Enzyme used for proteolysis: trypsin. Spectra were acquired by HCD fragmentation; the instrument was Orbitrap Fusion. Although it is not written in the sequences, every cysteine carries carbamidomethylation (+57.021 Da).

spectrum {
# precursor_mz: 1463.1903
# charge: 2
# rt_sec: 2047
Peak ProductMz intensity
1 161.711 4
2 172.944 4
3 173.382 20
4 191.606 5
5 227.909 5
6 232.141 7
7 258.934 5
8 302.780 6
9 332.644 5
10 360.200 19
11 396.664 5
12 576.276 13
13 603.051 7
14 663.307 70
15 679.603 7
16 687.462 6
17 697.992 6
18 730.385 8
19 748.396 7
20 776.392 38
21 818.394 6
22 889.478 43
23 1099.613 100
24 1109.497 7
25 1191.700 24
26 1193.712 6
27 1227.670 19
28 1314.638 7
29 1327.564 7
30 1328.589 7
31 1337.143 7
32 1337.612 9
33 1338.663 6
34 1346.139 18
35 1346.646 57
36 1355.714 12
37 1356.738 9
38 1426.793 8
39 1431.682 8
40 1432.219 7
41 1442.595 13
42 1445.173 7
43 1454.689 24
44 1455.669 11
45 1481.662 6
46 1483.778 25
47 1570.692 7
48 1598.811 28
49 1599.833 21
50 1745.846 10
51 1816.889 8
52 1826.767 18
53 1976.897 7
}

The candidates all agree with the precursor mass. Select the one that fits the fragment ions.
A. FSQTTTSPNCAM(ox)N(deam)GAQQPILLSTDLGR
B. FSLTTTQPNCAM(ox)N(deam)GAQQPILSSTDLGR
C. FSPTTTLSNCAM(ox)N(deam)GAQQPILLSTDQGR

Chosen: C (FSPTTTLSNCAM(ox)N(deam)GAQQPILLSTDQGR).

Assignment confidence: firm
Peak assignments: 232.141 (y2) | 360.200 (y3) | 576.276 (y5) | 663.307 (y6) | 730.385 (b7-18) | 748.396 (b7) | 776.392 (y7) | 889.478 (y8) | 1099.613 (y10) | 1109.497 (b10) | 1227.670 (y11) | 1327.564 (b12) | 1337.143 (y25-18^2) | 1337.612 (y25-17^2) | 1346.139 (y25^2) | 1346.646 (y25^2+i) | 1355.714 (y12) | 1442.595 (b13) | 1454.689 (prec-17^2) | 1483.778 (y14) | 1598.811 (y15) | 1745.846 (y16) | 1816.889 (y17) | 1826.767 (b17) | 1976.897 (y18)